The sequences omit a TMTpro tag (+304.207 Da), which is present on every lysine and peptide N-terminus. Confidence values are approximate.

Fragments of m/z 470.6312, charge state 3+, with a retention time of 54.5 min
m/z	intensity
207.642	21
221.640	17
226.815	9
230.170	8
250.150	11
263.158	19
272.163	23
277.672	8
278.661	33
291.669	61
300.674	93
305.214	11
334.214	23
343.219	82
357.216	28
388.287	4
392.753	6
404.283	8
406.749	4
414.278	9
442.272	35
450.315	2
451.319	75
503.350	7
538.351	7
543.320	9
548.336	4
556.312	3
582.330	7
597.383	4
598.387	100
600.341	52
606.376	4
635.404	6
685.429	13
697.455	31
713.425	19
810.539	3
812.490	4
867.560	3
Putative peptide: HTGIVFK
Assignment confidence: 99%
Next best: n/a
Elemental formula: C54[13C]14H110N12[15N]4O15; Precursor mass error: +2.1 ppm; Intensity explained: 71%; Bonds covered: 6 of 6; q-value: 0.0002; Source protein: Alkyl hydroperoxide reductase, subunit F (ahpF, Q6MK91); Protein positions: 73-79; Taxon: Bdellovibrio bacteriovorus; Precursor neutral mass: 1408.872 Da
Peaks accounted for:
207.642	21	unassigned
221.640	17	b1^2
226.815	9	unassigned
230.170	8	unassigned
250.150	11	unassigned
263.158	19	b2-H2O^2
272.163	23	b2^2
277.672	8	unassigned
278.661	33	unassigned
291.669	61	b3-H2O^2
300.674	93	b3^2
305.214	11	tag ion
334.214	23	unassigned
343.219	82	unassigned
357.216	28	b4^2
388.287	4	unassigned
392.753	6	unassigned
404.283	8	unassigned
406.749	4	b5^2
414.278	9	a1
442.272	35	b1
450.315	2	unassigned
451.319	75	y1
503.350	7	unassigned
538.351	7	unassigned
543.320	9	b2
548.336	4	unassigned
556.312	3	unassigned
582.330	7	b3-H2O
597.383	4	unassigned
598.387	100	y2
600.341	52	b3
606.376	4	unassigned
635.404	6	unassigned
685.429	13	a4
697.455	31	y3
713.425	19	b4
810.539	3	y4
812.490	4	b5
867.560	3	y5

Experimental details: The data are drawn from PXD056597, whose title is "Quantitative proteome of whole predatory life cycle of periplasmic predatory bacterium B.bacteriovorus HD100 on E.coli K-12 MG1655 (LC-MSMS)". Species of origin: Bdellovibrio bacteriovorus HD100. The sample: strain: HD100 and K-12 MG1655; material: cell pellet; genotype: wild type; medium: Ca/HEPES buffer. The digesting enzyme was trypsin. Measurements were performed with Orbitrap Fusion Lumos as the instrument.